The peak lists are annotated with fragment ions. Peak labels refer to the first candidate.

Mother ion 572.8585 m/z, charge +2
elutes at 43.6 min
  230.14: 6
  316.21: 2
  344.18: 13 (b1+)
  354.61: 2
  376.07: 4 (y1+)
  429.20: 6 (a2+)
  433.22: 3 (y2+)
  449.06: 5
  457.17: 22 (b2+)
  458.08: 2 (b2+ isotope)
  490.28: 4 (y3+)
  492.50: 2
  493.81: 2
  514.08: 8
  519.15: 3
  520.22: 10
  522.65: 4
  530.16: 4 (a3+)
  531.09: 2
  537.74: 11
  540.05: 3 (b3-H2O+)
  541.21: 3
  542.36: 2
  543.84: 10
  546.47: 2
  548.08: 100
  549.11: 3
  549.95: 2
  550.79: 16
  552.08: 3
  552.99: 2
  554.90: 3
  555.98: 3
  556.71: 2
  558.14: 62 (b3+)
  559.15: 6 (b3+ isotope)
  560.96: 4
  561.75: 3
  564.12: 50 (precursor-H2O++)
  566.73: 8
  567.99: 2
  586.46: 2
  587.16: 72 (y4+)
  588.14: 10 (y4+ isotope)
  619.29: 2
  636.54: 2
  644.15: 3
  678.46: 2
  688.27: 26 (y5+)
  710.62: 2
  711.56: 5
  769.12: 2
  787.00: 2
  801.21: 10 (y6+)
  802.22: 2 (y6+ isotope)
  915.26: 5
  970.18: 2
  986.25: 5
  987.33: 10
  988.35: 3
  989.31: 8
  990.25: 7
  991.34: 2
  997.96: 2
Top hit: [TMT6plex]-NLTPGGK[TMT6plex] (confidence 98%)
PTMs: a TMT 6/10/11-plex tag on the N-terminus and a TMT 6/10/11-plex tag on K7
Elemental formula: C45[13C]8H91N11[15N]2O14
Monoisotopic mass: 1143.7018 Da
Mass error: +0.6 ppm
Share of listed intensity explained: 51%
Cleavages seen: 6 of 6
From protein: Adhesion G protein-coupled receptor L3 (Adgrl3, Q80TS3)
Species: Mus musculus
Stretches of unproven order: none

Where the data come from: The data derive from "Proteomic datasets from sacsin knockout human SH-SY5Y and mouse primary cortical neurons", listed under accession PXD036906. The biological material was derived from Mus musculus. Lysates acetone precipitated, reduced, alkylated, trypsin digested, TMT labelled and mixed, high pH reversed-phase fractionated into 24 concatenated fractions; nanoLC C18 on Orbitrap Fusion Lumos in SPS-MS3 mode. Enzymatic digestion was performed using trypsin. MS/MS fragmentation: CID. The fragment scans are low resolution (about ±0.5 m/z).